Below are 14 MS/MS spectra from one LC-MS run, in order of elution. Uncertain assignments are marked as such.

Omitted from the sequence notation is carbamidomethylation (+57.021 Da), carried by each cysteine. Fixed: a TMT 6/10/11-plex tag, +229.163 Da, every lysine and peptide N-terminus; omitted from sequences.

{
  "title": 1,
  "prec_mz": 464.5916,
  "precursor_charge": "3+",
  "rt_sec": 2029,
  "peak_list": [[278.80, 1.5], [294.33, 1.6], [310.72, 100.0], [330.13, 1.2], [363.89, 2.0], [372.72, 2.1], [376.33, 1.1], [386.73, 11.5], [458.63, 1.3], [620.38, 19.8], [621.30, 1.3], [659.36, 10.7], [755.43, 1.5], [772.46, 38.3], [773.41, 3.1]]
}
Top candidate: EENGIPM(ox)K
Chance of being right: 90%
Other possibilities: none close
Calculated monoisotopic mass: 1390.7532 Da | Mass error: -0.2 ppm
Interpreted peaks: 310.72 -> y3(2+) | 386.73 -> b5(2+) | 620.38 -> y3 | 621.30 -> y3 iso1 | 659.36 -> b4 | 772.46 -> b5 | 773.41 -> b5 iso1

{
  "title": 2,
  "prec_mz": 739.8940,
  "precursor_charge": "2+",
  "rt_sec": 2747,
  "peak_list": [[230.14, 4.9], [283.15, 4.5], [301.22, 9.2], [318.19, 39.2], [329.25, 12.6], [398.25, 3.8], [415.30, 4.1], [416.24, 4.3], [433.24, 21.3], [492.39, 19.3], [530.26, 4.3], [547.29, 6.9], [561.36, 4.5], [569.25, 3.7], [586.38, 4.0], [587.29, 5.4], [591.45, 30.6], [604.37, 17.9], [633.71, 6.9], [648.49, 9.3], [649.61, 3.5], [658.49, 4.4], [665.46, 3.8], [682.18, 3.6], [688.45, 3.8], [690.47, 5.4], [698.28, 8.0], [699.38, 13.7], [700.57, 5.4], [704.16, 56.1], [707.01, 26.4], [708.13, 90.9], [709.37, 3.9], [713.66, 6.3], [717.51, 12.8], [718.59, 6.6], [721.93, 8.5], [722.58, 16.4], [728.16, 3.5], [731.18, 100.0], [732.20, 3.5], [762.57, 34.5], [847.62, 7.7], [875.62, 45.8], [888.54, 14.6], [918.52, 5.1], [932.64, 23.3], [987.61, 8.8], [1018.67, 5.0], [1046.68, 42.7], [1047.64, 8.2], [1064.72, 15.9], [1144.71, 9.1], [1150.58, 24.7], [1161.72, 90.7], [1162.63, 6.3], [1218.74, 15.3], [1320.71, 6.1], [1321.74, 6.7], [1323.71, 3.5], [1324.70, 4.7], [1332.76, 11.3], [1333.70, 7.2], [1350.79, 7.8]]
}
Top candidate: GGWDWSQGK
Chance of being right: 90%
Other possibilities: none close
Calculated monoisotopic mass: 1477.7720 Da | Mass error: +1.0 ppm
Interpreted peaks: 415.30 -> y2-H2O | 433.24 -> y2 | 530.26 -> b3 | 561.36 -> y3 | 648.49 -> y4 | 649.61 -> y4 iso1 | 731.18 -> p-H2O(2+) | 918.52 -> b6 | 932.64 -> y6-NH3 | 1046.68 -> b7 | 1047.64 -> b7 iso1

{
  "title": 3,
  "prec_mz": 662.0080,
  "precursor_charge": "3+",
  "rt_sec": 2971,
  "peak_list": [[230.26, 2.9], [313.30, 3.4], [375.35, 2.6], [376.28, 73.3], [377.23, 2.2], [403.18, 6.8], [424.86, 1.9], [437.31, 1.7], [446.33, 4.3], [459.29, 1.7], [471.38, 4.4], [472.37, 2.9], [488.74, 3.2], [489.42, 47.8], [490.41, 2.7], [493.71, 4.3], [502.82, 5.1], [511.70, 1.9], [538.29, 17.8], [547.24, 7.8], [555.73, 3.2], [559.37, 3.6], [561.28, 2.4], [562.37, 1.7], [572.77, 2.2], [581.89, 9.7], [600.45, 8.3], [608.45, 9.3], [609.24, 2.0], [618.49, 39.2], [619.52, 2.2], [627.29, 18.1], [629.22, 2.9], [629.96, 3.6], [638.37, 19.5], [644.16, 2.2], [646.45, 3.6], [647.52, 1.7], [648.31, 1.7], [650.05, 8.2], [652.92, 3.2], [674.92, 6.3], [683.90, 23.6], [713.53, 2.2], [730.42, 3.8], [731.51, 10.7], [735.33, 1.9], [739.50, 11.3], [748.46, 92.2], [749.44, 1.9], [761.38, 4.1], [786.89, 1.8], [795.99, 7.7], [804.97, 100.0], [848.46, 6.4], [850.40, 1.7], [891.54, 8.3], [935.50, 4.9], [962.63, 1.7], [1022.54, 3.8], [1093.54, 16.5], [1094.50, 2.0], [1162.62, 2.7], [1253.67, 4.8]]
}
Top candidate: NQSSDSSSACLEIK
Chance of being right: 99%
Other possibilities: none close
Calculated monoisotopic mass: 1982.9985 Da | Mass error: +1.9 ppm
Interpreted peaks: 376.28 -> y1 | 377.23 -> y1 iso1 | 446.33 -> y5(2+) | 471.38 -> y2-H2O | 489.42 -> y2 | 490.41 -> y2 iso1 | 502.82 -> b8-H2O(2+) | 538.29 -> b9-H2O(2+) | 547.24 -> b9(2+) | 559.37 -> b3 | 600.45 -> y3-H2O | 618.49 -> y3 | 619.52 -> y3 iso1 | 627.29 -> b10(2+) | 646.45 -> b4 | 647.52 -> b4 iso1 | 674.92 -> b11-H2O(2+) | 683.90 -> b11(2+) | 731.51 -> y4 | 739.50 -> b12-H2O(2+) | 748.46 -> b12(2+) | 761.38 -> b5 | 795.99 -> b13-H2O(2+) | 804.97 -> b13(2+) | 848.46 -> b6 | 891.54 -> y5 | 935.50 -> b7 | 962.63 -> y6 | 1022.54 -> b8 | 1093.54 -> b9 | 1094.50 -> b9 iso1 | 1253.67 -> b10

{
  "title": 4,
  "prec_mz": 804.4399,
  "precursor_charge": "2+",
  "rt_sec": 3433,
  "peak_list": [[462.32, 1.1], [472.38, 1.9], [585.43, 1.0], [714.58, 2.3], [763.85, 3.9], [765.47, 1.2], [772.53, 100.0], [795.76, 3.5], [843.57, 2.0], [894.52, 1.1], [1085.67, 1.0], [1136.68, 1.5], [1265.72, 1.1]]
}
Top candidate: LELEENQM(ox)K
Chance of being right: 90%
Other possibilities: none close
Calculated monoisotopic mass: 1606.8642 Da | Mass error: +0.6 ppm
Interpreted peaks: 472.38 -> b2 | 585.43 -> b3 | 714.58 -> b4 | 795.76 -> p-H2O(2+) | 843.57 -> b5 | 1085.67 -> b7

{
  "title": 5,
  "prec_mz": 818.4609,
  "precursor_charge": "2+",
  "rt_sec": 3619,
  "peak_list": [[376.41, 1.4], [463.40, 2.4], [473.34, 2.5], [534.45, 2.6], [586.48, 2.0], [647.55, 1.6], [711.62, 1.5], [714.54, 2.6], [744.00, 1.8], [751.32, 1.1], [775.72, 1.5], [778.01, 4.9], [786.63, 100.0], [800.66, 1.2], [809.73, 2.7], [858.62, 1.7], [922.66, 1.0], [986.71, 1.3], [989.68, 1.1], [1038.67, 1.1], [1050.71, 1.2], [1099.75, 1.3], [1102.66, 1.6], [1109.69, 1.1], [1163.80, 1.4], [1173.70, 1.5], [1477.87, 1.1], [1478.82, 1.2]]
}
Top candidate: NELQM(ox)QLASK
Chance of being right: 90%
Other possibilities: none close
Calculated monoisotopic mass: 1634.9067 Da | Mass error: +0.3 ppm
Interpreted peaks: 376.41 -> y1 | 463.40 -> y2 | 473.34 -> b2 | 534.45 -> y3 | 586.48 -> b3 | 647.55 -> y4 | 714.54 -> b4 | 809.73 -> p-H2O(2+) | 1102.66 -> b7 | 1173.70 -> b8

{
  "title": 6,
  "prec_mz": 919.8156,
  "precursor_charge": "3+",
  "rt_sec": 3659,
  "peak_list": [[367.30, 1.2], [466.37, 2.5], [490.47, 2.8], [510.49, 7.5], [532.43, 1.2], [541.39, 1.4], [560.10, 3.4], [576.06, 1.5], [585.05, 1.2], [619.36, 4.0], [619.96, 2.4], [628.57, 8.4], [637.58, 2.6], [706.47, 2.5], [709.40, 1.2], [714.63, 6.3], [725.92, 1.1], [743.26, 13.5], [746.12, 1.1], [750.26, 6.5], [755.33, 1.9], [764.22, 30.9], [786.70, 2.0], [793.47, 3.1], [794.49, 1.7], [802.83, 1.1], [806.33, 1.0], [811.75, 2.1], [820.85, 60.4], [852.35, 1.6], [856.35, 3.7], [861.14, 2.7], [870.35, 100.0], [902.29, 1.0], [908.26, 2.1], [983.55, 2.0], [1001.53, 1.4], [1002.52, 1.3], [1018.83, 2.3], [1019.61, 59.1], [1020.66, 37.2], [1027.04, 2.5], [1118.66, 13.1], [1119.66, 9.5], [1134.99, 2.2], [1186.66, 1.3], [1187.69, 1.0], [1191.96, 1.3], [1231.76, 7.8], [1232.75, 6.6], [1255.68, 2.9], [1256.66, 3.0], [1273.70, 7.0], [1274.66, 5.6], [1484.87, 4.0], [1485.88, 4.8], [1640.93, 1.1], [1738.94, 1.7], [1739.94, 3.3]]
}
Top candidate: NDHLTSTTSSPGVIVPESSENK
Chance of being right: 99%
Other possibilities: none close
Calculated monoisotopic mass: 2756.4234 Da | Mass error: +0.6 ppm
Interpreted peaks: 490.47 -> y2 | 510.49 -> y7(2+) | 560.10 -> y8(2+) | 619.36 -> y3 | 628.57 -> b10-H2O(2+) | 637.58 -> b10(2+) | 706.47 -> y4 | 709.40 -> b4 | 714.63 -> b12(2+) | 743.26 -> y12(2+) | 764.22 -> b13(2+) | 786.70 -> y13(2+) | 820.85 -> b14(2+) | 861.14 -> b15-H2O(2+) | 870.35 -> b15(2+) | 1019.61 -> y7 | 1020.66 -> y7 iso1 | 1118.66 -> y8 | 1119.66 -> y8 iso1 | 1186.66 -> b9 | 1187.69 -> b9 iso1 | 1231.76 -> y9 | 1232.75 -> y9 iso1 | 1255.68 -> b10-H2O | 1256.66 -> b10-NH3 | 1273.70 -> b10 | 1274.66 -> b10 iso1 | 1484.87 -> y12 | 1738.94 -> b15

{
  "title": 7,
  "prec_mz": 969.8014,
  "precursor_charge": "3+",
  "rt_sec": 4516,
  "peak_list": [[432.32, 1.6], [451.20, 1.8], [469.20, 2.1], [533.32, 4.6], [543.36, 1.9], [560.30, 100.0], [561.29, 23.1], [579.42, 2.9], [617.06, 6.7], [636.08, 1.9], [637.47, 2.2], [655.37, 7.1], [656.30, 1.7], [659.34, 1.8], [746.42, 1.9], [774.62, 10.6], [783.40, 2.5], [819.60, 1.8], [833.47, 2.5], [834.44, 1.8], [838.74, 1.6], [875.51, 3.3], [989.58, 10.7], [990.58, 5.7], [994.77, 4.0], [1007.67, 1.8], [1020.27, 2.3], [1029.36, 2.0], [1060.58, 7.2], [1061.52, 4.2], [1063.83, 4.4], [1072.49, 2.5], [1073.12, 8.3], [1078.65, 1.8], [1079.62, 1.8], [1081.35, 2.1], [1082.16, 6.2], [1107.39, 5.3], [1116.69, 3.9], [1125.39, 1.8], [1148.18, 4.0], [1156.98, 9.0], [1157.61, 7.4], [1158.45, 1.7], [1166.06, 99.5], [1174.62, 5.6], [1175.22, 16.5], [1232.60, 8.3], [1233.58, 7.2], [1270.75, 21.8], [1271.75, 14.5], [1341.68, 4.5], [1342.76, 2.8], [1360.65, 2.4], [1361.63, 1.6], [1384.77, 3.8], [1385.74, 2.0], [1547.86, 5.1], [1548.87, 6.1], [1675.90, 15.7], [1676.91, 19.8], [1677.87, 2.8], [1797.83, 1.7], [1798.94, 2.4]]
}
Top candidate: TTTPNMNPAINYQPQSSSSVPCQR
Chance of being right: 99%
Other possibilities: none close
Calculated monoisotopic mass: 2906.3854 Da | Mass error: -1.0 ppm
Interpreted peaks: 432.32 -> b2 | 533.32 -> b3 | 560.30 -> y4 | 561.29 -> y4 iso1 | 617.06 -> y11(2+) | 659.34 -> y5 | 746.42 -> y6 | 774.62 -> b12(2+) | 833.47 -> y7 | 875.51 -> b6 | 989.58 -> b7 | 990.58 -> b7 iso1 | 994.77 -> b16(2+) | 1072.49 -> b18-H2O(2+) | 1157.61 -> b9 | 1158.45 -> b9 iso1 | 1166.06 -> b20-H2O(2+) or b20-NH3(2+) | 1174.62 -> b20(2+) | 1232.60 -> y11 | 1233.58 -> y11 iso1 | 1270.75 -> b10 | 1271.75 -> b10 iso1 | 1360.65 -> y12 | 1361.63 -> y12 iso1 | 1384.77 -> b11 | 1385.74 -> b11 iso1 | 1547.86 -> b12 | 1548.87 -> b12 iso1 | 1675.90 -> b13 | 1676.91 -> b13 iso1

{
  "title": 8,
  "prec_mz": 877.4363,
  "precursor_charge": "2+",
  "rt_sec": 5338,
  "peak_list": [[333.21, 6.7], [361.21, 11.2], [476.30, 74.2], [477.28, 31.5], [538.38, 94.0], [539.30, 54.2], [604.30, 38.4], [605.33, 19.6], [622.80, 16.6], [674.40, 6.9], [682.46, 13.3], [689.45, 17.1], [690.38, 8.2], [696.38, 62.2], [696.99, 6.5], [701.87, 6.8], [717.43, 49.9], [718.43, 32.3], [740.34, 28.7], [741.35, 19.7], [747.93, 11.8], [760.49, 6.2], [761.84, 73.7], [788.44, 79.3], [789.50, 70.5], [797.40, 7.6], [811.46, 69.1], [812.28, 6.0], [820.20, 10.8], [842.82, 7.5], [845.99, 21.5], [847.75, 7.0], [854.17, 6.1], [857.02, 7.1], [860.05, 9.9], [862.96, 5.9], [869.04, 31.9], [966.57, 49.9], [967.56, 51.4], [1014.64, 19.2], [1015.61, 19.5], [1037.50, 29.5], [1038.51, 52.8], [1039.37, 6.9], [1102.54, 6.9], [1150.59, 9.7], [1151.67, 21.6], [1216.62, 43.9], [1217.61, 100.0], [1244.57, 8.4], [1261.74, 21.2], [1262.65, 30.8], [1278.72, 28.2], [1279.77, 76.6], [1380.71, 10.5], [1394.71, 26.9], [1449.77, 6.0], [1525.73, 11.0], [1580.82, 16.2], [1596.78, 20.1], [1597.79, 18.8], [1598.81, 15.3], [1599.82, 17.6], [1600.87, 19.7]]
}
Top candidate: MDQIAPESDYSLR
Chance of being right: 99%
Other possibilities: none close
Calculated monoisotopic mass: 1752.8555 Da | Mass error: +1.4 ppm
Interpreted peaks: 333.21 -> a1 | 361.21 -> b1 | 476.30 -> b2 | 477.28 -> b2 iso1 | 538.38 -> y4 | 604.30 -> b3 | 605.33 -> b3 iso1 | 689.45 -> a4 | 717.43 -> b4 | 740.34 -> y6 | 760.49 -> a5 | 788.44 -> b5 | 966.57 -> y8 | 1014.64 -> b7 | 1037.50 -> y9 | 1150.59 -> y10 | 1216.62 -> b9 | 1261.74 -> y11-NH3 | 1278.72 -> y11 | 1449.77 -> b11-NH3

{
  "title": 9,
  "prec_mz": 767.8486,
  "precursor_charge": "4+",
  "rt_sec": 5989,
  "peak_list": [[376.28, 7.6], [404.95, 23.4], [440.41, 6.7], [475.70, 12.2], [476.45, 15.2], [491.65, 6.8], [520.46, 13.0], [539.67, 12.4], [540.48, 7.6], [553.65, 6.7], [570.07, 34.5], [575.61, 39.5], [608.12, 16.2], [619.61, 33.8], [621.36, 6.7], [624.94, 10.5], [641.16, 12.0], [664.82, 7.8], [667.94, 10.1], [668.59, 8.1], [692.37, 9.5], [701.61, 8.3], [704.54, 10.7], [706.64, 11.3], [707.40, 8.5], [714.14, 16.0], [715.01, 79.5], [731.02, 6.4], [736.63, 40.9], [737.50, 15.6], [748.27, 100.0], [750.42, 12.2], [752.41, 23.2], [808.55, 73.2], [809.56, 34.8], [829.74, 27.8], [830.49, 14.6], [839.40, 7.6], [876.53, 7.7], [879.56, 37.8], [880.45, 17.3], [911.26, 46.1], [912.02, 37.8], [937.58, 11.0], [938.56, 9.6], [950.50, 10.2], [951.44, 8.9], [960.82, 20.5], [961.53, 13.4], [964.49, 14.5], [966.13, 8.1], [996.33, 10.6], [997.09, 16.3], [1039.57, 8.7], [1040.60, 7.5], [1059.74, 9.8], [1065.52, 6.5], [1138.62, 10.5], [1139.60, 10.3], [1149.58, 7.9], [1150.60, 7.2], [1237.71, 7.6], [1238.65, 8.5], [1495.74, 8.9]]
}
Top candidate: FEDEEAQAVYWHSSAHIM(ox)GEAMER
Chance of being right: 90%
Other possibilities: FEDEEAQAVYWHSSAHIMGEAM(ox)ER, 5%
Too few site-determining ions to place the modification firmly.
Calculated monoisotopic mass: 3067.3643 Da | Mass error: +0.3 ppm
Interpreted peaks for the first candidate: 440.41 -> b5(2+) | 621.36 -> b3 | 667.94 -> y12(2+) | 692.37 -> y6 | 706.64 -> b16(3+) or b10(2+) | 731.02 -> y19(3+) | 736.63 -> y13(2+) | 750.42 -> b4 | 829.74 -> y14(2+) | 839.40 -> y7 | 879.56 -> b5 | 880.45 -> b5 iso1 | 911.26 -> y15(2+) or b13(2+) | 950.50 -> b6 | 960.82 -> y16(2+) | 996.33 -> y17(2+) | 1149.58 -> b8 | 1150.60 -> b8 iso1

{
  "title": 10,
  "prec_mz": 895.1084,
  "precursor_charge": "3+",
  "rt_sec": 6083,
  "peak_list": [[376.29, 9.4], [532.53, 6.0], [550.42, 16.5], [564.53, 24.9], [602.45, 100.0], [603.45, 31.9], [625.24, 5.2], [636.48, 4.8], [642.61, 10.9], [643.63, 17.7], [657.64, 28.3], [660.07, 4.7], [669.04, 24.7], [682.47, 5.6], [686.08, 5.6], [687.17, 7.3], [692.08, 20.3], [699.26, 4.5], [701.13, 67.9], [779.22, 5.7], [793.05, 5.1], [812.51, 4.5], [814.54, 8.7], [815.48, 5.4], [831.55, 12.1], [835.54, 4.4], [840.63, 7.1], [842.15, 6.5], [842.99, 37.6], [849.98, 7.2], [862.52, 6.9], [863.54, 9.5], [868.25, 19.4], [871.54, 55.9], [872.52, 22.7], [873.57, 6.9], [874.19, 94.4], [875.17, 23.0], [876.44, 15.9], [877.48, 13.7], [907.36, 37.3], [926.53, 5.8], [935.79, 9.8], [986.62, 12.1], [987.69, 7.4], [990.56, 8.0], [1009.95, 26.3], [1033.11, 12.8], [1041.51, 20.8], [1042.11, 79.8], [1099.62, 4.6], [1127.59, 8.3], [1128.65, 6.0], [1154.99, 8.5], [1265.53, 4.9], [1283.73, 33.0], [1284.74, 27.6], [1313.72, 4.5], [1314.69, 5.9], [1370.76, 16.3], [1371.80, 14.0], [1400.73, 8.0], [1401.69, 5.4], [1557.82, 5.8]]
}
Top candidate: DEAM(ox)AIGGHWSPSLDGPDPEK
Chance of being right: 99%
Other possibilities: none close
Calculated monoisotopic mass: 2682.3001 Da | Mass error: +1.2 ppm
Interpreted peaks: 376.29 -> y1 | 550.42 -> y8(2+) | 564.53 -> b9(2+) | 602.45 -> y3 | 603.45 -> y3 iso1 | 642.61 -> y10(2+) | 657.64 -> b10(2+) | 686.08 -> y11(2+) | 692.08 -> b11-H2O(2+) | 701.13 -> b11(2+) | 779.22 -> y12(2+) | 793.05 -> b13(2+) | 814.54 -> y5 | 815.48 -> y5 iso1 | 840.63 -> b14-H2O(2+) | 871.54 -> y6 | 872.52 -> y6 iso1 | 876.44 -> b6 | 907.36 -> b15(2+) | 926.53 -> b16-H2O(2+) | 935.79 -> b16(2+) | 986.62 -> y7 | 990.56 -> b8 | 1041.51 -> b18(2+) | 1099.62 -> y8 | 1127.59 -> b9 | 1128.65 -> b9 iso1 | 1154.99 -> b20(2+) | 1283.73 -> y10 | 1284.74 -> y10 iso1 | 1313.72 -> b10 | 1370.76 -> y11 | 1371.80 -> y11 iso1 | 1400.73 -> b11 | 1401.69 -> b11 iso1

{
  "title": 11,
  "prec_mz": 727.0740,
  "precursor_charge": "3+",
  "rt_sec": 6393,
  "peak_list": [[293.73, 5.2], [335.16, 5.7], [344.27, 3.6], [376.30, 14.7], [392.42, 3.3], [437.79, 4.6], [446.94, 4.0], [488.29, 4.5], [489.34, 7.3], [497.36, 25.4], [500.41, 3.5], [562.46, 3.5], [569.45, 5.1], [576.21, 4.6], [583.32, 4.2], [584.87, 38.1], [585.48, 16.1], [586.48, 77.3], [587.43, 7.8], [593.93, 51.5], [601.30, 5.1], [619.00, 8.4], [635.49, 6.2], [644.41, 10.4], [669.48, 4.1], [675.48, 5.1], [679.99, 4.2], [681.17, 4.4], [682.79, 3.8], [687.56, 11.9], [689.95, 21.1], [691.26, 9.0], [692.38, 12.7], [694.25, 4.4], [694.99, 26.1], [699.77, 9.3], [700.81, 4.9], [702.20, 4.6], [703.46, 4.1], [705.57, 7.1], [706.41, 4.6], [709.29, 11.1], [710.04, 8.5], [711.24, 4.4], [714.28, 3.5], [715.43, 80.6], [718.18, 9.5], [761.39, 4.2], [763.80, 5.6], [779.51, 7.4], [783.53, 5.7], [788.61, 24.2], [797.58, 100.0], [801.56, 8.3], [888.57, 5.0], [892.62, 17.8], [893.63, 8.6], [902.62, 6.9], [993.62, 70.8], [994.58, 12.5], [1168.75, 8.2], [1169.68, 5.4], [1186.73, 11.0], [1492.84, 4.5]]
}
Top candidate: M(ox)TTISLTPSNSNTPLK
Chance of being right: 99%
Other possibilities: none close
Calculated monoisotopic mass: 2178.1972 Da | Mass error: +1.4 ppm
Interpreted peaks: 293.73 -> y3(2+) | 344.27 -> y4(2+) | 376.30 -> y1 | 489.34 -> y2 | 497.36 -> b7(2+) | 569.45 -> y3-NH3 | 584.87 -> y9-H2O(2+) | 586.48 -> y3 | 587.43 -> y3 iso1 | 593.93 -> y9(2+) | 635.49 -> y10-H2O(2+) | 644.41 -> y10(2+) | 669.48 -> y4-H2O | 687.56 -> y4 | 689.95 -> b11(2+) | 692.38 -> b4 | 761.39 -> b5-H2O | 779.51 -> b5 | 783.53 -> y5-H2O | 788.61 -> b13-H2O(2+) | 797.58 -> b13(2+) | 801.56 -> y5 | 888.57 -> y6 | 892.62 -> b6 | 893.63 -> b6 iso1 | 993.62 -> b7 | 994.58 -> b7 iso1 | 1168.75 -> y9-H2O | 1186.73 -> y9 | 1492.84 -> b12

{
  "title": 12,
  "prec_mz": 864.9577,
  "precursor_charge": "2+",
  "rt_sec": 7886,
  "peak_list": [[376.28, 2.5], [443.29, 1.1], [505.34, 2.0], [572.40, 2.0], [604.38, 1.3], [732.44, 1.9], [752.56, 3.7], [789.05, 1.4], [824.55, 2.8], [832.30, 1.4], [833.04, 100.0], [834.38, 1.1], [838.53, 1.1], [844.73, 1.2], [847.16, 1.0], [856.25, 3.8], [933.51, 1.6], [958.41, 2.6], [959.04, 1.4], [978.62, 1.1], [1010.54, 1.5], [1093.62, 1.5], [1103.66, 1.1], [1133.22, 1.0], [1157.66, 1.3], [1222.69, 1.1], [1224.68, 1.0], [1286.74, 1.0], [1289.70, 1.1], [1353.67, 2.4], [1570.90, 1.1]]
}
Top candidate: NVEM(ox)FMNIEK
Chance of being right: 70%
Other possibilities: NVEMFM(ox)NIEK, 15%
Too few site-determining ions to place the modification firmly.
Interpreted peaks for the first candidate: 376.28 -> y1 | 443.29 -> b2 | 505.34 -> y2 | 572.40 -> b3 | 732.44 -> y4 | 856.25 -> p-H2O(2+) | 1353.67 -> b9

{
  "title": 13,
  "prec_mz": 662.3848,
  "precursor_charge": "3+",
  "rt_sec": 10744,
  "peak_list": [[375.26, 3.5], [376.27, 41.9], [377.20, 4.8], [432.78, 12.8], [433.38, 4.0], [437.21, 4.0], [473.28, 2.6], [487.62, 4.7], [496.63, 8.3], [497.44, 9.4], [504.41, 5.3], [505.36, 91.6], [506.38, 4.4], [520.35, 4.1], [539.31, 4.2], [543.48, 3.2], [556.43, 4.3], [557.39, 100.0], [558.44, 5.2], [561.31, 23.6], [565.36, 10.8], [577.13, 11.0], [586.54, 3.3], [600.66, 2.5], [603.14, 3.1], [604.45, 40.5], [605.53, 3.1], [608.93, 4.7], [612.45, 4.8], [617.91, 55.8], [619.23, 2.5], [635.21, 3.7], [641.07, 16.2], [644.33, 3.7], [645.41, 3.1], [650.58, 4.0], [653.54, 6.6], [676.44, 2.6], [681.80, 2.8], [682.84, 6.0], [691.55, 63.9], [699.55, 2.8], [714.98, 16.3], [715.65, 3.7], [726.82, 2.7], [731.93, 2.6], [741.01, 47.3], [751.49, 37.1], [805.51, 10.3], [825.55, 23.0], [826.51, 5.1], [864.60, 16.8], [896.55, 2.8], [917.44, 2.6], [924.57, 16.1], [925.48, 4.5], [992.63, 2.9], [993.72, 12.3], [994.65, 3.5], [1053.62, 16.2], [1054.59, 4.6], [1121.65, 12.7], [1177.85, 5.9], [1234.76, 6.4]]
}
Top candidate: DVIPPLEQLM(ox)VEK
Chance of being right: 99%
Other possibilities: none close
Calculated monoisotopic mass: 1984.1320 Da | Mass error: +0.3 ppm
Interpreted peaks: 376.27 -> y1 | 377.20 -> y1 iso1 | 432.78 -> b6(2+) or y5(2+) | 496.63 -> y6(2+) | 497.44 -> b7(2+) | 505.36 -> y2 | 506.38 -> y2 iso1 | 557.39 -> b3 | 558.44 -> b3 iso1 | 561.31 -> y7(2+) or b8(2+) | 604.45 -> y3 | 605.53 -> y3 iso1 | 617.91 -> y8(2+) or b9(2+) | 691.55 -> b10(2+) | 714.98 -> y10(2+) | 741.01 -> b11(2+) | 751.49 -> y4 or b5 | 805.51 -> b12(2+) | 864.60 -> y5 or b6 | 992.63 -> y6 | 993.72 -> b7 | 994.65 -> b7 iso1 | 1121.65 -> y7 or b8

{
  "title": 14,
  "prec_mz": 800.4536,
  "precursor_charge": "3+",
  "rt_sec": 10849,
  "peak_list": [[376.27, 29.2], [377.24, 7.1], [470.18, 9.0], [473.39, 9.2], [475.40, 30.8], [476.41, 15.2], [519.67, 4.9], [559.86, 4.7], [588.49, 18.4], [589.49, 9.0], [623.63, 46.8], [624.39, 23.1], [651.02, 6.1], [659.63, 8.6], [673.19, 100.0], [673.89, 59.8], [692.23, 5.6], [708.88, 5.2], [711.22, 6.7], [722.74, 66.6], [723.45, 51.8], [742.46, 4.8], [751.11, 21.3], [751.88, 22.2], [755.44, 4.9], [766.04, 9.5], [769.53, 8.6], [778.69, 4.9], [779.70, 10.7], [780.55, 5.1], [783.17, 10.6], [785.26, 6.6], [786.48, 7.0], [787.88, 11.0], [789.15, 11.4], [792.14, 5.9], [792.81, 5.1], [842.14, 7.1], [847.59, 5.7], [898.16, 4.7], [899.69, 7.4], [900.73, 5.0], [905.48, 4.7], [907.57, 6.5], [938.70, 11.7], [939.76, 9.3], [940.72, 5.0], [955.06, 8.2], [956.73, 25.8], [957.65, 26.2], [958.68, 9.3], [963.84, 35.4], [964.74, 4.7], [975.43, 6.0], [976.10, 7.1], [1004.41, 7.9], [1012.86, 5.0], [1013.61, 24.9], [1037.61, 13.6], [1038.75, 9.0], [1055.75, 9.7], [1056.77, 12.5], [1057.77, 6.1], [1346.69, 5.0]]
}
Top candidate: DHFLMDEQVVGTPLLVK
Chance of being right: 99%
Other possibilities: none close
Calculated monoisotopic mass: 2398.3336 Da | Mass error: +2.2 ppm
Interpreted peaks: 376.27 -> y1 | 377.24 -> y1 iso1 | 475.40 -> y2 | 588.49 -> y3 | 589.49 -> y3 iso1 | 623.63 -> b8(2+) | 673.19 -> b9(2+) | 722.74 -> b10(2+) | 742.46 -> b4 | 751.11 -> b11(2+) | 899.69 -> y6 | 900.73 -> y6 iso1 | 938.70 -> y7-H2O | 956.73 -> y7 | 1012.86 -> b16(2+) | 1055.75 -> y8

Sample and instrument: Organism: Homo sapiens. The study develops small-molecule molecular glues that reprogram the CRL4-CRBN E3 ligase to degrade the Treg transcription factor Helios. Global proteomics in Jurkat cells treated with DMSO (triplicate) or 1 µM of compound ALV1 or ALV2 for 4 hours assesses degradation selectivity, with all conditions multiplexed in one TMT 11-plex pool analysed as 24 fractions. Digestion: trypsin. Acquisition details: instrument Orbitrap Fusion Lumos, fragmentation CID. Fragments were measured at unit resolution, so match them within 0.5 m/z.